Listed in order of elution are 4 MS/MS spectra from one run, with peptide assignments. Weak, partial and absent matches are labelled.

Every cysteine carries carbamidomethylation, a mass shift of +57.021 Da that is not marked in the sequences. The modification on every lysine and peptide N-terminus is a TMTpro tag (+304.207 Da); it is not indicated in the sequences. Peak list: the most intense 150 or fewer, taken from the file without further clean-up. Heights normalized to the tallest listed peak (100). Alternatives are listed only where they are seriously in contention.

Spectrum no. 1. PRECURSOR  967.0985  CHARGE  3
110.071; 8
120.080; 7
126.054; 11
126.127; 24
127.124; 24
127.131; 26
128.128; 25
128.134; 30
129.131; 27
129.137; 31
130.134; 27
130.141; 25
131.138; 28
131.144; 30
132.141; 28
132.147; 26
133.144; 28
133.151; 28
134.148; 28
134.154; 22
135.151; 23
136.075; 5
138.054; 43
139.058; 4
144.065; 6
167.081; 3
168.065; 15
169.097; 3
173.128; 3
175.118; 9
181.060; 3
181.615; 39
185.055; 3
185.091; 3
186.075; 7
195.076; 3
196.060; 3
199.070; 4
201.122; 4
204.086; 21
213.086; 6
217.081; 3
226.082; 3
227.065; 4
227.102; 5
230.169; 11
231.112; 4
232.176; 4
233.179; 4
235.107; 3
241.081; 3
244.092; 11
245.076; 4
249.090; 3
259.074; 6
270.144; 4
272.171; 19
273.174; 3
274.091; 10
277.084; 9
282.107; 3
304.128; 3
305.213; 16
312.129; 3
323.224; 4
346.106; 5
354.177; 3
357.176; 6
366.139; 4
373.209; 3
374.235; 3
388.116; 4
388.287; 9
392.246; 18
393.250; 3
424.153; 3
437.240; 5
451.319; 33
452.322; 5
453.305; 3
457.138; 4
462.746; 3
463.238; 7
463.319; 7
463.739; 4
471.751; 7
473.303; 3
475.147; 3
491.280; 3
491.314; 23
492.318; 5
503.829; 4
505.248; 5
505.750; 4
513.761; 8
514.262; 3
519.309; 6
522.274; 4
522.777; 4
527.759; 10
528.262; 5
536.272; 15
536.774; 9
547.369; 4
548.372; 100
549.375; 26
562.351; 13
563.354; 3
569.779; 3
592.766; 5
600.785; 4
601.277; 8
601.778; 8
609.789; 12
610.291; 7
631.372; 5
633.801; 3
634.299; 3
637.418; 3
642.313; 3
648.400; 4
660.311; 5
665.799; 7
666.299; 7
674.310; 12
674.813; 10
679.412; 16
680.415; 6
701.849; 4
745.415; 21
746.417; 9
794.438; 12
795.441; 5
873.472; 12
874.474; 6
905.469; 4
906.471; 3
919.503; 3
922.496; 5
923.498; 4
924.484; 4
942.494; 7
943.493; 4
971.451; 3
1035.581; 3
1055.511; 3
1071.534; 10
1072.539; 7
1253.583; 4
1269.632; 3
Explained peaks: 451.32 [y1 +K], 548.37 [y2 +P], 679.41 [y3 +M], 794.44 [y4 +D], 922.50 [y5 +Q], 1035.58 [y6 +L], 392.25 [b1 +S], 491.31 [b2 +V], 562.35 [b3 +A], 971.45 [b6 +S[Phospho]NQ], 905.47 [y5-17], 473.30 [b2-18], 631.37 [b4-98], 745.42 [b5-98], 873.47 [b6-98], 463.32 [a2], 357.18 [int. LQD], 424.15 [int. M[Oxidation]EF], 120.08 [immonium F], 305.21 [cleaved tag], 126.13 [reporter ion], 127.12 [reporter ion], 127.13 [reporter ion], 128.13 [reporter ion], 128.13 [reporter ion], 129.13 [reporter ion], 129.14 [reporter ion], 130.13 [reporter ion], 130.14 [reporter ion], 131.14 [reporter ion], 131.14 [reporter ion], 132.14 [reporter ion], 132.15 [reporter ion], 133.14 [reporter ion], 133.15 [reporter ion], 134.15 [reporter ion], 134.15 [reporter ion], 135.15 [reporter ion], 393.25 [b1 iso1], 452.32 [y1 iso1], 492.32 [b2 iso1], 549.38 [y2 iso1], 563.35 [b3 iso1], 680.42 [y3 iso1], 746.42 [b5-98 iso1], 795.44 [y4 iso1], 874.47 [b6-98 iso1], 906.47 [y5-17 iso1], 923.50 [y5 iso1]
Possible sequences:
1. SVAS[Phospho]NQSEM[Oxidation]EFS[Phospho]SLQDMPK (confidence 0.40)
2. SVAS[Phospho]NQS[Phospho]EM[Oxidation]EFSSLQDMPK (confidence 0.35)
3. SVAS[Phospho]NQSEM[Oxidation]EFSS[Phospho]LQDMPK (confidence 0.25)
Same sequence; the site is what is uncertain.

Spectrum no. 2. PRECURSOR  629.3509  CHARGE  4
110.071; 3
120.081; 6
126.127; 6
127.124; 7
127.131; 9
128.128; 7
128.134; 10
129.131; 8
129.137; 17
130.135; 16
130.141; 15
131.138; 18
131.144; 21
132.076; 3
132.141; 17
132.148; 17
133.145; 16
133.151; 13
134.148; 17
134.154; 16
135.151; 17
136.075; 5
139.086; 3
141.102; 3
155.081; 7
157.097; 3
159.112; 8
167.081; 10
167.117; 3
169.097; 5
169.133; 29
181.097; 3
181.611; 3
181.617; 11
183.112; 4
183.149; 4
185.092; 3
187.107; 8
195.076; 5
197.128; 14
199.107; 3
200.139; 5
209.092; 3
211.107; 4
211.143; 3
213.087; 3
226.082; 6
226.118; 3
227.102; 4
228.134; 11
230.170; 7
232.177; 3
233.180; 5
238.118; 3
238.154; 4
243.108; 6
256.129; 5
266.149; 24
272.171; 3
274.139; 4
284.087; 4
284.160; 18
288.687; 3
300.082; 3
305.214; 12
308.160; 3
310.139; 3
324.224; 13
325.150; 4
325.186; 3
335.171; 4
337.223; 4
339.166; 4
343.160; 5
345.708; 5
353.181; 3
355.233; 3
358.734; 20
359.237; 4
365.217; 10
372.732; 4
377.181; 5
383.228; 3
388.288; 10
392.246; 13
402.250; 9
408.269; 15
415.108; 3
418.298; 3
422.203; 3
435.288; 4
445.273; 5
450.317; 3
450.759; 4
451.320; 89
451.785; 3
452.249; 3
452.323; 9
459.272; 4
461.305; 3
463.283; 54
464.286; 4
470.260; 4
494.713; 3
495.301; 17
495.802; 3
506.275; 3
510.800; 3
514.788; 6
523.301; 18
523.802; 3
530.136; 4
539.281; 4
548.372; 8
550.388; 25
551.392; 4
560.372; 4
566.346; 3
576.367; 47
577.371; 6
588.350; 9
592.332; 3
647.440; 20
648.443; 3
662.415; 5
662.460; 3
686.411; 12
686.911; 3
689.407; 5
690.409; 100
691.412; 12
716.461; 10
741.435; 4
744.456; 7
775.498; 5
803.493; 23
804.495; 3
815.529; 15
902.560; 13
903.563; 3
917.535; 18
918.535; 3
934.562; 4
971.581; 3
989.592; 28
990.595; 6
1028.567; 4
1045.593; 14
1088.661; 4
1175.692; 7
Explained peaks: 451.32 [y1 +K], 550.39 [y2 +V], 647.44 [y3 +P], 324.22 [y3(2+)], 392.25 [b1 +S], 463.28 [b2 +A], 576.37 [b3 +L], 690.41 [b4 +N], 803.49 [b5 +L], 917.54 [b6 +N], 1045.59 [b7 +Q], 716.46 [y4-98], 358.73 [y4-98(2+)], 815.53 [y5-98], 408.27 [y5-98(2+)], 902.56 [y6-98], 451.79 [y6-98(2+)], 989.59 [y7-98], 495.30 [y7-98(2+)], 1088.66 [y8-98], 1175.69 [y9-98], 588.35 [y9-98(2+)], 686.41 [y11-98(2+)], 445.27 [b2-18], 1028.57 [b7-17], 435.29 [a2], 548.37 [a3], 662.42 [a4], 775.50 [a5], 159.11 [int. VS-28], 169.10 [int. VS-18], 169.13 [int. PV-28], 187.11 [int. VS], 197.13 [int. PV], 200.14 [int. LN-28], 226.12 [int. QP], 228.13 [int. LN], 243.11 [int. NQ], 256.13 [int. SVS-18], 266.15 [int. PVS-18], 274.14 [int. SVS], 284.16 [int. PVS], 325.19 [int. QPV], 383.23 [int. PVSV], 470.26 [int. PVSVS], 305.21 [cleaved tag], 126.13 [reporter ion], 127.12 [reporter ion], 127.13 [reporter ion], 128.13 [reporter ion], 128.13 [reporter ion], 129.13 [reporter ion], 129.14 [reporter ion], 130.14 [reporter ion], 130.14 [reporter ion], 131.14 [reporter ion], 131.14 [reporter ion], 132.14 [reporter ion], 132.15 [reporter ion], 133.15 [reporter ion], 133.15 [reporter ion], 134.15 [reporter ion], 134.15 [reporter ion], 135.15 [reporter ion], 359.24 [y4-98(2+) iso1], 452.32 [y1 iso1], 464.29 [b2 iso1], 495.80 [y7-98(2+) iso1], 551.39 [y2 iso1], 577.37 [b3 iso1], 648.44 [y3 iso1], 686.91 [y11-98(2+) iso1], 691.41 [b4 iso1], 804.50 [b5 iso1], 903.56 [y6-98 iso1], 918.54 [b6 iso1], 990.60 [y7-98 iso1]
Possible sequences:
1. SALNLNQPVSVSSVS[Phospho]PVK (confidence 0.99)

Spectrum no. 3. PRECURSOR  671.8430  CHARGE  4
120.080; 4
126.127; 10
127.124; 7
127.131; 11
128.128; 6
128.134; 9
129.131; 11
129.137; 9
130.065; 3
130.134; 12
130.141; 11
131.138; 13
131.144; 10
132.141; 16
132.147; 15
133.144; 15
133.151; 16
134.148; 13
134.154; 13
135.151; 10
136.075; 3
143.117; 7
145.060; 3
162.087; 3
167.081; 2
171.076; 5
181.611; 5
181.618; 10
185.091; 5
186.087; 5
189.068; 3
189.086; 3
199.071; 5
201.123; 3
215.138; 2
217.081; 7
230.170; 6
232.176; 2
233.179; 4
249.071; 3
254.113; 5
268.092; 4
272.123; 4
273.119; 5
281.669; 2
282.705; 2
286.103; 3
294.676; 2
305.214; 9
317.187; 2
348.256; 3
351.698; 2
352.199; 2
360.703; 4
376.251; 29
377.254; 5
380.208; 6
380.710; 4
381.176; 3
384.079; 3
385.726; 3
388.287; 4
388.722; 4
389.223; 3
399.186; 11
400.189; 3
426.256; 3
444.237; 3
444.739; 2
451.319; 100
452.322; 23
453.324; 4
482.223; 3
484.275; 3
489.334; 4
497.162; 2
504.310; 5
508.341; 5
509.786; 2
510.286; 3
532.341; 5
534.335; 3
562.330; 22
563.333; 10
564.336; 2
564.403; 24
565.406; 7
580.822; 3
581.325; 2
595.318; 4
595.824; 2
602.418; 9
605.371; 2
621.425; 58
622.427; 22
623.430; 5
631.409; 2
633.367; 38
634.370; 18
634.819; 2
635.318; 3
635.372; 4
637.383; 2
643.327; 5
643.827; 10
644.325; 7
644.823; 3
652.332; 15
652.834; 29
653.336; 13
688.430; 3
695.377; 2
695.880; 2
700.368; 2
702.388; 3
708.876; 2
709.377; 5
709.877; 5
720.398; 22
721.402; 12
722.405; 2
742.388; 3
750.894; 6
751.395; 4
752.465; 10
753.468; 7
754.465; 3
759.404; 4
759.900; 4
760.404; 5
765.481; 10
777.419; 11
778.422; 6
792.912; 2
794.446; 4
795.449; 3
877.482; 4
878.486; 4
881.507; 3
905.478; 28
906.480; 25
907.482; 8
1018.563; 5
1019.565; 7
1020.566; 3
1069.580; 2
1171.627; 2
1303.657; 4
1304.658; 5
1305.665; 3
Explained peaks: 451.32 [y1 +K], 564.40 [y2 +L], 282.71 [y2(2+)], 621.43 [y3 +G], 752.47 [y4 +M], 881.51 [y5 +E], 1069.58 [y7 +TS], 376.25 [b1 +A], 562.33 [b2 +W], 633.37 [b3 +A], 720.40 [b4 +S], 777.42 [b5 +G], 905.48 [b6 +Q], 1018.56 [b7 +L], 702.39 [b4-18], 759.40 [b5-18], 1303.66 [b10-98], 348.26 [a1], 534.34 [a2], 605.37 [a3], 877.48 [a6], 145.06 [int. SG], 171.08 [int. TS-18], 186.09 [int. GQ], 189.07 [int. MG], 189.09 [int. TS], 199.07 [int. TD-18], 215.14 [int. IT], 217.08 [int. TD], 273.12 [int. SGQ], 384.08 [int. S[Phospho]TD], 497.16 [int. LS[Phospho]TD], 305.21 [cleaved tag], 126.13 [reporter ion], 127.12 [reporter ion], 127.13 [reporter ion], 128.13 [reporter ion], 128.13 [reporter ion], 129.13 [reporter ion], 129.14 [reporter ion], 130.13 [reporter ion], 130.14 [reporter ion], 131.14 [reporter ion], 131.14 [reporter ion], 132.14 [reporter ion], 132.15 [reporter ion], 133.14 [reporter ion], 133.15 [reporter ion], 134.15 [reporter ion], 134.15 [reporter ion], 135.15 [reporter ion], 377.25 [b1 iso1], 452.32 [y1 iso1], 453.32 [y1 iso2], 563.33 [b2 iso1], 564.34 [b2 iso2], 565.41 [y2 iso1], 622.43 [y3 iso1], 623.43 [y3 iso2], 634.37 [b3 iso1], 635.37 [b3 iso2], 721.40 [b4 iso1], 722.41 [b4 iso2], 753.47 [y4 iso1], 754.47 [y4 iso2], 778.42 [b5 iso1], 878.49 [a6 iso1], 906.48 [b6 iso1], 907.48 [b6 iso2], 1304.66 [b10-98 iso1], 1305.67 [b10-98 iso2]
Possible sequences:
1. AWASGQLS[Phospho]TDITTSEMGLK (confidence 0.55)
2. AWASGQLST[Phospho]DITTSEMGLK (confidence 0.45)
Same sequence; the site is what is uncertain.

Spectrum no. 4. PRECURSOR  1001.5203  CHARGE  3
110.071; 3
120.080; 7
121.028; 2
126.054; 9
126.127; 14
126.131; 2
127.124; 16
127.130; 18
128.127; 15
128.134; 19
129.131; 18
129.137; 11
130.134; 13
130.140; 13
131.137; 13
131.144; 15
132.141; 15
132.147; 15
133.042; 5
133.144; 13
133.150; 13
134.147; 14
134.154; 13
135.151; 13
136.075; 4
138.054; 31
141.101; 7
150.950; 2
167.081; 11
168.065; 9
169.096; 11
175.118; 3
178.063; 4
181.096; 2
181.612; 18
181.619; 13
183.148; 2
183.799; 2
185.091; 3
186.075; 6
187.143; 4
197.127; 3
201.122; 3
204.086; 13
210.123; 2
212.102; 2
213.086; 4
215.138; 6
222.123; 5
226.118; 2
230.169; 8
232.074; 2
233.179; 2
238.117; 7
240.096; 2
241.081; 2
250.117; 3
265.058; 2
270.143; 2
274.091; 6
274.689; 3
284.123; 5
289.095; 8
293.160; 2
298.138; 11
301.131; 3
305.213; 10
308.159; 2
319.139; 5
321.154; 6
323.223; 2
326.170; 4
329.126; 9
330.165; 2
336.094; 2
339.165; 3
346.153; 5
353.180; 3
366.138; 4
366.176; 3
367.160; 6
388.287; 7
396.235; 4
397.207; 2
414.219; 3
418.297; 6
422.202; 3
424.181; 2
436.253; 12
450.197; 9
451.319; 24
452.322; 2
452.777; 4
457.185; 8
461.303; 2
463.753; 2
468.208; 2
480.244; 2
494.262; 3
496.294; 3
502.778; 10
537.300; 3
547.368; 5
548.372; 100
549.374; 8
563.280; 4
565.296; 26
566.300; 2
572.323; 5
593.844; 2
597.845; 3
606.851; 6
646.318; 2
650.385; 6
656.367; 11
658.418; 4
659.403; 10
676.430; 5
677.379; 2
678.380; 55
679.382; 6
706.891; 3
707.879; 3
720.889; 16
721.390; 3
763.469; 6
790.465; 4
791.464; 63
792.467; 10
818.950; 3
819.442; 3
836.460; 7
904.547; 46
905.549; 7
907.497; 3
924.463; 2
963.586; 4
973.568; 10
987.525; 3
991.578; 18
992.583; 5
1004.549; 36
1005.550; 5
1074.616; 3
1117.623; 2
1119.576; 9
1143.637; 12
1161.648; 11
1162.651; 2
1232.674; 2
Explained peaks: 451.32 [y1 +K], 548.37 [y2 +P], 274.69 [y2(2+)], 676.43 [y3 +Q], 836.46 [y4 +C], 907.50 [y5 +A], 1004.55 [y6 +P], 502.78 [y6(2+)], 1119.58 [y7 +D], 436.25 [b1 +M], 565.30 [b2 +E], 678.38 [b3 +L], 791.46 [b4 +I], 904.55 [b5 +L], 991.58 [b6 +S], 658.42 [y3-18], 659.40 [y3-17], 987.53 [y6-17], 494.26 [y6-17(2+)], 973.57 [b6-18], 1074.62 [b7-18], 1161.65 [b8-98], 537.30 [a2], 650.39 [a3], 763.47 [a4], 963.59 [a6], 141.10 [int. PA-28], 169.10 [int. PA], 185.09 [int. DP-28], 187.14 [int. LT-28], 197.13 [int. LT-18], 201.12 [int. LS], 213.09 [int. DP], 215.14 [int. LT], 226.12 [int. QP], 232.07 [int. AC], 265.06 [int. S[Phospho]P], 284.12 [int. DPA], 289.10 [int. CQ], 298.14 [int. PAE], 326.17 [int. LDP], 329.13 [int. PAC], 330.17 [int. TLD], 336.09 [int. S[Phospho]PA], 397.21 [int. LDPA], 457.19 [int. PACQ], 133.04 [immonium C(cam)], 305.21 [cleaved tag], 126.13 [reporter ion], 126.13 [reporter ion], 127.12 [reporter ion], 127.13 [reporter ion], 128.13 [reporter ion], 128.13 [reporter ion], 129.13 [reporter ion], 129.14 [reporter ion], 130.13 [reporter ion], 130.14 [reporter ion], 131.14 [reporter ion], 131.14 [reporter ion], 132.14 [reporter ion], 132.15 [reporter ion], 133.14 [reporter ion], 133.15 [reporter ion], 134.15 [reporter ion], 134.15 [reporter ion], 135.15 [reporter ion], 452.32 [y1 iso1], 549.37 [y2 iso1], 566.30 [b2 iso1], 679.38 [b3 iso1], 792.47 [b4 iso1], 905.55 [b5 iso1], 992.58 [b6 iso1], 1005.55 [y6 iso1], 1162.65 [b8-98 iso1]
Possible sequences:
1. MELILSTS[Phospho]PAELTLDPACQPK (confidence 0.85)
2. MELILST[Phospho]SPAELTLDPACQPK (confidence 0.05)
3. MELILSTSPAELT[Phospho]LDPACQPK (confidence 0.05)
Same sequence; the site is what is uncertain.

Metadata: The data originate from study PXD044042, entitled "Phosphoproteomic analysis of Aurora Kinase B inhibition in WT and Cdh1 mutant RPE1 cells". Taxonomy: Homo sapiens. Recorded for this sample: strain: RPE1; material: cells; tmt mix: wild type and Cdh1 mutant, barasertib and untreated. Protein digestion was performed with trypsin. The fragmentation method was HCD, and the measurements were made on Orbitrap Eclipse.